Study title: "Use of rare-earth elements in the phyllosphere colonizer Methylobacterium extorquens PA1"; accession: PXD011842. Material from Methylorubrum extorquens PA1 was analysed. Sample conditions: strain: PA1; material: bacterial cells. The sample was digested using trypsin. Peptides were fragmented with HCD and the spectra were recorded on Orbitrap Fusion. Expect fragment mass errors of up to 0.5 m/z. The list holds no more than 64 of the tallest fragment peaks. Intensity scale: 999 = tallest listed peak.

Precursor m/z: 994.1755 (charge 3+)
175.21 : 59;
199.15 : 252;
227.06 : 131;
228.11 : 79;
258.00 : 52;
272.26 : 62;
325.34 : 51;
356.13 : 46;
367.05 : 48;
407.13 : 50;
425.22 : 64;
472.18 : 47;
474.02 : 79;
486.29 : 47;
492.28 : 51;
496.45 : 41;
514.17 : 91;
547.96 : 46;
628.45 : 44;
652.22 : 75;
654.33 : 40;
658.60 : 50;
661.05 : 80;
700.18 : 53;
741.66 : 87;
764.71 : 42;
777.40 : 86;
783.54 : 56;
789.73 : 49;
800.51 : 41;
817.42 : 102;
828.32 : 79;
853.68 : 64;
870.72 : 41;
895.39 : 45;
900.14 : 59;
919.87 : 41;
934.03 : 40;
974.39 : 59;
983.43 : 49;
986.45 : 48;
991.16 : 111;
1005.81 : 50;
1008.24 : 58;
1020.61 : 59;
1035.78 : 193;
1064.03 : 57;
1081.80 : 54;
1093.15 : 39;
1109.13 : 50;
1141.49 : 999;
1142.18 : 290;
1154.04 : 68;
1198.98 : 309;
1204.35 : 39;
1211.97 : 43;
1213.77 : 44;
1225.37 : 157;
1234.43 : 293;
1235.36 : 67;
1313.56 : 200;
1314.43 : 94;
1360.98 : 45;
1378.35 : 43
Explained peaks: 175.21 [y1]; 199.15 [a2]; 227.06 [b2]; 356.13 [b3]; 425.22 [b4-H2O]; 492.28 [y4]; 514.17 [b5]; 700.18 [b7]; 817.42 [y23-H2O^3 or y23-NH3^3]; 1141.49 [y21^2]; 1198.98 [y22^2]; 1225.37 [y23-H2O^2 or y23-NH3^2]; 1234.43 [y23^2]
Putative IDs:
#1 LLESAADPDGTIRPFSGATDIFITPGYR | very likely
Elemental formula: C134H206N34O43
Theoretical neutral mass: 2979.4978 Da
Share of listed intensity explained: 44%
Bonds covered: 7 of 27
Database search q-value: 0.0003
Precursor neutral mass: 2979.505 Da